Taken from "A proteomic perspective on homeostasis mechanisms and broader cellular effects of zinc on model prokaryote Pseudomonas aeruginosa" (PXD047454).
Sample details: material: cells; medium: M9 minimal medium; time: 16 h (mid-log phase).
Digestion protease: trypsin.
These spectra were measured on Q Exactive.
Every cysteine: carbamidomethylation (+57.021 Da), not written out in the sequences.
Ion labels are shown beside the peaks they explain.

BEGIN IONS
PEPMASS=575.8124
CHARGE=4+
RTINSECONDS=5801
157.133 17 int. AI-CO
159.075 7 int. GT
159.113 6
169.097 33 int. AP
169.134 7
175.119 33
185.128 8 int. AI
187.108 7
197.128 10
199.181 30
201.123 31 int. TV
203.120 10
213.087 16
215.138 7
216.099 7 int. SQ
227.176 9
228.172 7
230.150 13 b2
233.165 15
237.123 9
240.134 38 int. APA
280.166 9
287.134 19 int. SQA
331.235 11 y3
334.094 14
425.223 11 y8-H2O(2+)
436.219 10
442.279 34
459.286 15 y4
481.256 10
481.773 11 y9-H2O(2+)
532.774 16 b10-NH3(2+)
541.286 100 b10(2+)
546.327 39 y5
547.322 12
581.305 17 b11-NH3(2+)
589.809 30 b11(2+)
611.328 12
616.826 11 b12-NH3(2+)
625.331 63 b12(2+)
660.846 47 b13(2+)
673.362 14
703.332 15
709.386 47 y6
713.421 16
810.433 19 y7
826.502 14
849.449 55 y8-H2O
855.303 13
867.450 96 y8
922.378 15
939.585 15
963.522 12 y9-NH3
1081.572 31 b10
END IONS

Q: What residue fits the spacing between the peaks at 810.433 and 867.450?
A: The separation is 57.017, consistent with glycine (G) at residue mass 57.021.

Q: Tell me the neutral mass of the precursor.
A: 2299.220 Da = 4 × (m/z − 1.00728).

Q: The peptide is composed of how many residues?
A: Peptide length = 22 residues.

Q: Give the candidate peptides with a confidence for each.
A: TKTVIHTDNAPAAIGTYSQAIK, confident

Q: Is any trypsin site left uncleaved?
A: The count is 1, after K2.

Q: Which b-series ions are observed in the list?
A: b2, b10, b11, b12 and b13.

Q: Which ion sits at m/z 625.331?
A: Identity of m/z 625.331: b12(2+) - the first 12 residues (TKTVIHTDNAPA), charge 2+.

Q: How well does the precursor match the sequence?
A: The theoretical value, m/z 575.8116, yields a relative error of +1.4 ppm.